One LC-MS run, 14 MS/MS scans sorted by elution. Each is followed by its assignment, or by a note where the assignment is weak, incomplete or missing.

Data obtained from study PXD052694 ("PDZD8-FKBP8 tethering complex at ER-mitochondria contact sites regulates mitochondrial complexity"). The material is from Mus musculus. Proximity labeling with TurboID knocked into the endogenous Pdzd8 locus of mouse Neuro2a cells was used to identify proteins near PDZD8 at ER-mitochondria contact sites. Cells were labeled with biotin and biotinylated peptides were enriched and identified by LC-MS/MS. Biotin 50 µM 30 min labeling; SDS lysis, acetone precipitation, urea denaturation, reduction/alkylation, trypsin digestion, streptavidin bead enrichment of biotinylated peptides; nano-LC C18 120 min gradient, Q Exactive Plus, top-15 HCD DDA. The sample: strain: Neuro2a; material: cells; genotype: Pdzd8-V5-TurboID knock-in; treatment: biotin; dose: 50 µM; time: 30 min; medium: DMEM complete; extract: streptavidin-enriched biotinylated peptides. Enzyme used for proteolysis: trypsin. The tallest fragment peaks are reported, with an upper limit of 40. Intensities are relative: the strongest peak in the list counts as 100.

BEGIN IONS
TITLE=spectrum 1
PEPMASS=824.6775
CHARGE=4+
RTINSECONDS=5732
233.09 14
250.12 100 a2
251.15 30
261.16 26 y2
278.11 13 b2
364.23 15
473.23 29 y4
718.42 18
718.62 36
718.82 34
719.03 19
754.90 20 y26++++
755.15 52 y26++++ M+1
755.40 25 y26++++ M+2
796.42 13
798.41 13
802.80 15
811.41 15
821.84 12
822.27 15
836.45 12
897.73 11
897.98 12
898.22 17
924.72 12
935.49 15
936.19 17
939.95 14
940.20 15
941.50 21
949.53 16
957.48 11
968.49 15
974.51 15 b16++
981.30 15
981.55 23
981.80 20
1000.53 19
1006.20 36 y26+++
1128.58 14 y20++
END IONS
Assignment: NYPVWQHITLTTLRSHFEANNGKLPDNK at M+2
Est. probability: 0.55
Alternatives: none close

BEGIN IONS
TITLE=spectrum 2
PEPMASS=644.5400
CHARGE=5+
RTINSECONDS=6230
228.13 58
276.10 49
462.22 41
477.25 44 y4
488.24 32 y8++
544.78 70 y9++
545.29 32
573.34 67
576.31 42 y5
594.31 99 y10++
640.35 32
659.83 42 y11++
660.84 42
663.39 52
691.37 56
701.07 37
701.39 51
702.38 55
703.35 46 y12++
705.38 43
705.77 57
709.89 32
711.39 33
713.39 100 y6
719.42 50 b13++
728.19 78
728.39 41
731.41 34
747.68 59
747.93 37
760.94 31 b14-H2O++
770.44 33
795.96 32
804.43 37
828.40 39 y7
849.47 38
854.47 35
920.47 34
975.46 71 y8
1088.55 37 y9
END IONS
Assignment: VGLHKVFKLQSSLTC[Carbamidomethyl]NSMVLFDHVGC[Carbamidomethyl]LK at M+1
Est. probability: 0.65
Alternatives: VGLHKVFKLQSSLTC[Carbamidomethyl]N[Deamidated]SMVLFDHVGC[Carbamidomethyl]LK, probability 0.15; VGLHKVFKLQ[Deamidated]SSLTC[Carbamidomethyl]NSMVLFDHVGC[Carbamidomethyl]LK, probability 0.10
The extra dalton could be deamidation or an isotope peak.

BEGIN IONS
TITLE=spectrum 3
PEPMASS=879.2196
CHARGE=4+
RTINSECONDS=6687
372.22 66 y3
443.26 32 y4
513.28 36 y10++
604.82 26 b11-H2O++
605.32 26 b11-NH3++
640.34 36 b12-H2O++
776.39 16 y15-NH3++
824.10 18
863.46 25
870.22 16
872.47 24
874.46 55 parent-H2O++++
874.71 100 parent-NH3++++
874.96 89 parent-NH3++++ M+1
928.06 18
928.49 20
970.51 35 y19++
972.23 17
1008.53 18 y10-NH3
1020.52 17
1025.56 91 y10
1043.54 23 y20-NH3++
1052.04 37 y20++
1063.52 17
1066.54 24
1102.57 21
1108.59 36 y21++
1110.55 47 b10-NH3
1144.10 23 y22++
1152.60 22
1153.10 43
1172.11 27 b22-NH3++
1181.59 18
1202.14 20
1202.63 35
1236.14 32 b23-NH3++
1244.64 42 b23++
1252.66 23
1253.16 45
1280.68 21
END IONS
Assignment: QPEFRAVLGEVALYSGARSVTQQPGSEVIAPQK at M+1
Est. probability: 0.90
Alternatives: none close

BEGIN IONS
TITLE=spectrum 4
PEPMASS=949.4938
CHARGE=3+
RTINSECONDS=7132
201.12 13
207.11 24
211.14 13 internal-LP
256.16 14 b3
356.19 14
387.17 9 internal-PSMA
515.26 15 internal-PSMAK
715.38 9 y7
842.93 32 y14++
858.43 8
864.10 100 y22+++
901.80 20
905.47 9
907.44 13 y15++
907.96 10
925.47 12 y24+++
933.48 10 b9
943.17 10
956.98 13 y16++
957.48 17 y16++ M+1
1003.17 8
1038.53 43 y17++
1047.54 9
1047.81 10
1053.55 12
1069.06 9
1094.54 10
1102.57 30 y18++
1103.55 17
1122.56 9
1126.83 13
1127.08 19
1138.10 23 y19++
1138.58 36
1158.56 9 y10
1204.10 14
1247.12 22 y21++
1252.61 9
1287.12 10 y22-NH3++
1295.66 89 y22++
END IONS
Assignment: AALPSMAKYVEWRALWQEAAQAQAR at M+1
Est. probability: 0.90
Alternatives: none close

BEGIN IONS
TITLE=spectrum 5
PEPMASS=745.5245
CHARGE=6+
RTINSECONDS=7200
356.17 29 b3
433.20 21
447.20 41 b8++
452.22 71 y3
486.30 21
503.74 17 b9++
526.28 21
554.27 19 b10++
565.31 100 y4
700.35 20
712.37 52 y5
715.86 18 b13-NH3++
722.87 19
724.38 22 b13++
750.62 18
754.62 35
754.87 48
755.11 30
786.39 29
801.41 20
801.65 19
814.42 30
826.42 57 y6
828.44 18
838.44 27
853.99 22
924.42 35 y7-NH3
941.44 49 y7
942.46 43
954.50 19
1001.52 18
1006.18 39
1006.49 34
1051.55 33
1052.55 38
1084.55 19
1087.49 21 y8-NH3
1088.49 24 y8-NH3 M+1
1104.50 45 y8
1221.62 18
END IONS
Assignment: FAHIDGDHLTLLNVYHAFKQNHESVQWC[Carbamidomethyl]YDNFINYR at M+3
Est. probability: 0.65
Alternatives: FAHIDGDHLTLLNVYHAFKQN[Deamidated]HESVQWC[Carbamidomethyl]YDNFINYR at M+2, probability 0.10
The extra dalton could be deamidation or an isotope peak.

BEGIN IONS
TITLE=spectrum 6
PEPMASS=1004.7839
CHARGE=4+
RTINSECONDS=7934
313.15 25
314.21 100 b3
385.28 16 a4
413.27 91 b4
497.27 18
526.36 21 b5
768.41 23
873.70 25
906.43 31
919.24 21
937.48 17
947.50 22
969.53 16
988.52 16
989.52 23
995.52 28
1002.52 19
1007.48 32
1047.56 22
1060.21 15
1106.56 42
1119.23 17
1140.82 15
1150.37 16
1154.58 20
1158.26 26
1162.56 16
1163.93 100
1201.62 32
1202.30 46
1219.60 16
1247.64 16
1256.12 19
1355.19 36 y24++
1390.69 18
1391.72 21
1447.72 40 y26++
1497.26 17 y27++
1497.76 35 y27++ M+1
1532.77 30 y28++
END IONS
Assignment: SLLVIPN[Deamidated]TLAVNAAQDSTDLVAKLRAFHNEAQVNPER
Est. probability: 0.45
Alternatives: SLLVIPNTLAVNAAQDSTDLVAKLRAFHNEAQVNPER at M+1, probability 0.15
The extra dalton could be deamidation or an isotope peak.

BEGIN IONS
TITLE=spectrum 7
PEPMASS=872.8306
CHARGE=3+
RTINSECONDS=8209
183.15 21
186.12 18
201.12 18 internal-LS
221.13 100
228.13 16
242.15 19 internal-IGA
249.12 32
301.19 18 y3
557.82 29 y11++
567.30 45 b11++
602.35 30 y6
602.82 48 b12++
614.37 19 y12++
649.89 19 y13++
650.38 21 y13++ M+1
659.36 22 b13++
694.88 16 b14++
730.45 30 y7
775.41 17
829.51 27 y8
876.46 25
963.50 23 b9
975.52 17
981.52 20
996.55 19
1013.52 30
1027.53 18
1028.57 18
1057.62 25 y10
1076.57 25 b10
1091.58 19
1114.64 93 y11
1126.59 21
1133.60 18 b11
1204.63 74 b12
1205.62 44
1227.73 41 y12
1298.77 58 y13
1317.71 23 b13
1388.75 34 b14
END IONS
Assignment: AETARLSSFIGAIAIGDLVKSTLGPK at M+1
Est. probability: 0.90
Alternatives: none close

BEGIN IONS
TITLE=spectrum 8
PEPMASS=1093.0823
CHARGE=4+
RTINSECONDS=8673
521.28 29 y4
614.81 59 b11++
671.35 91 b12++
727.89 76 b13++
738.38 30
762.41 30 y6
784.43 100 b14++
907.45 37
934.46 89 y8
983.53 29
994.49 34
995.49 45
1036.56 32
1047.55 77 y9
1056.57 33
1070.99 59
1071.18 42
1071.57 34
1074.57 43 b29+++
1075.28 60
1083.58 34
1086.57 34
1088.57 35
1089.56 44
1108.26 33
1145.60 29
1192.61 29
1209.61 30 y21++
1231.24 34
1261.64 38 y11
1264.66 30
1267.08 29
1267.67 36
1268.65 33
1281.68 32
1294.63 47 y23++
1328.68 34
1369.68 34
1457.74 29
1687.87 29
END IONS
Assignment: SSETRAIAFQHLLLLVGLHIFKSPAESC[Carbamidomethyl]DVLGDIQTC[Carbamidomethyl]IK at M+2
Est. probability: 0.90
Alternatives: none close

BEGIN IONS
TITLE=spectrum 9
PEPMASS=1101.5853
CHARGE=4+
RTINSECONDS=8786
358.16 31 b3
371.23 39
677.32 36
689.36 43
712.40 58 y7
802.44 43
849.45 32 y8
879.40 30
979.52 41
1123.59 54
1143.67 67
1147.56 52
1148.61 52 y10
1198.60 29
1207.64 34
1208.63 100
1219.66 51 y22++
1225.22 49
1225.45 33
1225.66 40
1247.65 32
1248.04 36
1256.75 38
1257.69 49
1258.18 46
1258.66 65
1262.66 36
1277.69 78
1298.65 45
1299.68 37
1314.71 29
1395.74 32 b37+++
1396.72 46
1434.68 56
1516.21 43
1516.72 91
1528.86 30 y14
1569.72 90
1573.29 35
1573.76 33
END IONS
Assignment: IEDSQPFSLC[Carbamidomethyl]VFKTAQLPTAVLWQNGPLLWIHPNVSPAK at M+1
Est. probability: 0.50
Alternatives: IEDSQPFSLC[Carbamidomethyl]VFKTAQLPTAVLWQN[Deamidated]GPLLWIHPNVSPAK, probability 0.05
The extra dalton could be deamidation or an isotope peak.

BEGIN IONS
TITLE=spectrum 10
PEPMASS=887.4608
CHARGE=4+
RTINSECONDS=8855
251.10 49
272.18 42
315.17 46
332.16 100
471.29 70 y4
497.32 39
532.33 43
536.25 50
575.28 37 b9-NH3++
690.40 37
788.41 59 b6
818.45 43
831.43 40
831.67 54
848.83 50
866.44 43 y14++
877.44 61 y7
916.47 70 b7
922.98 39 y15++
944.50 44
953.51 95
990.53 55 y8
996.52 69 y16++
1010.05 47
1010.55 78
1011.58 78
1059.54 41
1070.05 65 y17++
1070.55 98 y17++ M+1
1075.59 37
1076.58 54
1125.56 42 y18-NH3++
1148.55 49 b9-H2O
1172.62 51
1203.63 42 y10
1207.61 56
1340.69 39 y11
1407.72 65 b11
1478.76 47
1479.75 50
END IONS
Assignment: QVHFLYQYSLQFFLDIYHNVLYENPNLK at M+1
Est. probability: 0.90
Alternatives: none close

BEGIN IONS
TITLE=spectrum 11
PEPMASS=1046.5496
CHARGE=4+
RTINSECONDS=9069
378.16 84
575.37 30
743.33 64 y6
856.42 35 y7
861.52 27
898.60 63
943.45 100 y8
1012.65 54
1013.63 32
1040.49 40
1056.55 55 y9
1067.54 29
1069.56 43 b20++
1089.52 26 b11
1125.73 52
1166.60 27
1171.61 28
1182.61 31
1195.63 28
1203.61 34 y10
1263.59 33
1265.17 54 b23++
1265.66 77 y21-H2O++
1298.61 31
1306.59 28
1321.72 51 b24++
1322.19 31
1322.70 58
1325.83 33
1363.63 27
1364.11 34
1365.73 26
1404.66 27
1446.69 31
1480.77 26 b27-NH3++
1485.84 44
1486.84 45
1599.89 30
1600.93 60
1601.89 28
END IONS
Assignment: SC[Carbamidomethyl]AGISGKSQLLFALVFTTRYLDLFTSFISLYNTSMK at M+3
Est. probability: 0.90
Alternatives: none close

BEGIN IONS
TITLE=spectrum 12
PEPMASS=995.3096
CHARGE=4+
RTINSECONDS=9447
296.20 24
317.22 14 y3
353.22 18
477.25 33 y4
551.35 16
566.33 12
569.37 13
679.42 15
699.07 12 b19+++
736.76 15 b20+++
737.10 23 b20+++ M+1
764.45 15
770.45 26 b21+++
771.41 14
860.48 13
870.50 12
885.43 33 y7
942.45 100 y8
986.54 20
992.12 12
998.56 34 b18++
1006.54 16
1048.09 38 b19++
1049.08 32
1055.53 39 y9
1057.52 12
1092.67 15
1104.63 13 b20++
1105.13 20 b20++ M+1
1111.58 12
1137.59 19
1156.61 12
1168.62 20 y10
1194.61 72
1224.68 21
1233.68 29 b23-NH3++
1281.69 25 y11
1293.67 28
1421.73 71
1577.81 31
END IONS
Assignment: LLDATKVYKYVFILAGAEVLTSSLVLLLGNFFC[Carbamidomethyl]IGK at M+2
Est. probability: 0.90
Alternatives: none close

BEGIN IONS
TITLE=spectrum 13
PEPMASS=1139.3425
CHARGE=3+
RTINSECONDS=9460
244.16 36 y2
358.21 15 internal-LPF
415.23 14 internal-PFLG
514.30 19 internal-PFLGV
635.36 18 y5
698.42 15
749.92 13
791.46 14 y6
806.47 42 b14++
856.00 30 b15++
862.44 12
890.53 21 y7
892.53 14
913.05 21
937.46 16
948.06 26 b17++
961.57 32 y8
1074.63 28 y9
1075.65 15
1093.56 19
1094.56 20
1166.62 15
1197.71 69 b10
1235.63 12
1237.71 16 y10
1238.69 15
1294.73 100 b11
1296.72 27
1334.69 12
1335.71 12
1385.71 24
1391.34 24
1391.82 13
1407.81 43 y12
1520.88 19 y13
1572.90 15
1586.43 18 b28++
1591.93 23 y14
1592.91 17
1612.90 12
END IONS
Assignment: LTVSDWLRLLPFLGVLALLGYLAVRPFFPK at M+1
Est. probability: 0.90
Alternatives: none close

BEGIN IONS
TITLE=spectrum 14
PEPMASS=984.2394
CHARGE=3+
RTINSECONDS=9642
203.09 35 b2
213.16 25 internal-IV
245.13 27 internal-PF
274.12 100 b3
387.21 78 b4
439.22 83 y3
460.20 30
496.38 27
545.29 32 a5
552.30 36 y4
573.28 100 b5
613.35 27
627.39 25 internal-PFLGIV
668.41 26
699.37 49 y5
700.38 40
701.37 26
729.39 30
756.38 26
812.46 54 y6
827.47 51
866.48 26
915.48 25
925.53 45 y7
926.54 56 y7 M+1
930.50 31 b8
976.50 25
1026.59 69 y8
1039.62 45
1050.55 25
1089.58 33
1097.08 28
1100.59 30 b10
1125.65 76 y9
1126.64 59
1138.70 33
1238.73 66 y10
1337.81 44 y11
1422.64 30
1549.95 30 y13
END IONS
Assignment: MAALWPFLGIVAEVLVLVTIIFIYEK at M+2
Est. probability: 0.99
Alternatives: none close